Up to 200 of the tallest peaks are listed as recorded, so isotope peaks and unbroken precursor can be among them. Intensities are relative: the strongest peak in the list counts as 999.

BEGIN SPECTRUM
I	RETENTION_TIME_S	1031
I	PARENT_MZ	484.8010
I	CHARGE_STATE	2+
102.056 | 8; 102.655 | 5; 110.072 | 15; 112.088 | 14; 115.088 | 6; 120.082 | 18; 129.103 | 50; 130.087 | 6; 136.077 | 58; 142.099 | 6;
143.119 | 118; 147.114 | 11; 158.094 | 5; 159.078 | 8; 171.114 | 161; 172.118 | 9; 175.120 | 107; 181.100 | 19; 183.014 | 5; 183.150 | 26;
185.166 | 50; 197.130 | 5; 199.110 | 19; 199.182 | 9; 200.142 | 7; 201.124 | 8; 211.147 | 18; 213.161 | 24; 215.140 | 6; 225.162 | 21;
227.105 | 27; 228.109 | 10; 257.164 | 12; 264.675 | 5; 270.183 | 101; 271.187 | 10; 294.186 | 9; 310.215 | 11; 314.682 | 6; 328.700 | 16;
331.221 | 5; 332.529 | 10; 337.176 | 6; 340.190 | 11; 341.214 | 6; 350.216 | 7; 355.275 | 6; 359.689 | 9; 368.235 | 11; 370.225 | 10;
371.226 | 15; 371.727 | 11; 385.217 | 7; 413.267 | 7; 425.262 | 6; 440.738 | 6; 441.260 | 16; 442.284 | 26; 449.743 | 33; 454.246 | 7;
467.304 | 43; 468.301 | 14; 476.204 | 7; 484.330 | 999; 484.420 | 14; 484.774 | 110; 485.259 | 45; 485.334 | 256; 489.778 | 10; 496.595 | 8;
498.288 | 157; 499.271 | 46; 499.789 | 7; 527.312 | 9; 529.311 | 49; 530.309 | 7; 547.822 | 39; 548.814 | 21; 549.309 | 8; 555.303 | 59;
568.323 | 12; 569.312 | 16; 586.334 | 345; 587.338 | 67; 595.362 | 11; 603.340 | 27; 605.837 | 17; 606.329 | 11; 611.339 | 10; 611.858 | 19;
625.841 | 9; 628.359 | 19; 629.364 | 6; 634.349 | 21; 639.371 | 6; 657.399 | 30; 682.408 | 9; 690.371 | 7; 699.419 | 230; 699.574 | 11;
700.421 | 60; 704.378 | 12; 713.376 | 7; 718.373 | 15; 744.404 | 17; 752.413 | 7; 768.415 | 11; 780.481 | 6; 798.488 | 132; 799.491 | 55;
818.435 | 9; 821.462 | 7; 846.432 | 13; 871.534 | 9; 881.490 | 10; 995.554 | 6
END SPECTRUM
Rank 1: AVVLGSGPIR
Assignment confidence: 99%
Mods: none
Theoretical neutral mass: 967.5815 Da
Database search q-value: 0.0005
Protein's organism: Acididesulfobacillus acetoxydans
Neutral mass: 967.587 Da
Stretches of unproven order: A1-V2, G7-I9
Peak assignments: 175.120 (y1), 442.284 (y4), 529.311 (y5), 586.334 (y6), 699.419 (y7), 350.216 (y7 2+), 798.488 (y8), 171.114 (b2), 270.183 (b3), 158.094 (y1-NH3), 368.235 (y3-NH3), 568.323 (y6-H2O), 569.312 (y6-NH3), 780.481 (y8-H2O), 143.119 (a2), 183.150 (internal PI-CO), 185.166 (internal VL-CO), 211.147 (internal PI), 213.161 (internal VL), 112.088 (imm R-NH3), 172.118 (b2 isotope), 271.187 (b3 isotope), 587.338 (y6 isotope), 700.421 (y7 isotope), 799.491 (y8 isotope)
Probably co-isolated: RVGGANYQVPIEVRPER/4 at m/z 485.77, with 370.225 (b4), 441.260 (b5), 555.303 (b6), 846.432 (b8)

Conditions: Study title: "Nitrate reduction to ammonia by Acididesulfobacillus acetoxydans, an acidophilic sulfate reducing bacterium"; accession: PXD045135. The sample was prepared from Acididesulfobacillus acetoxydans. Sample details: strain: DSM 29876; material: cells; medium: anoxic basal medium with glycerol and yeast extract; time: mid-exponential phase; treatment: nitrate as electron acceptor (20 mM nitrate). Protease for the digest: trypsin. Acquired on Orbitrap Exploris 480 with HCD.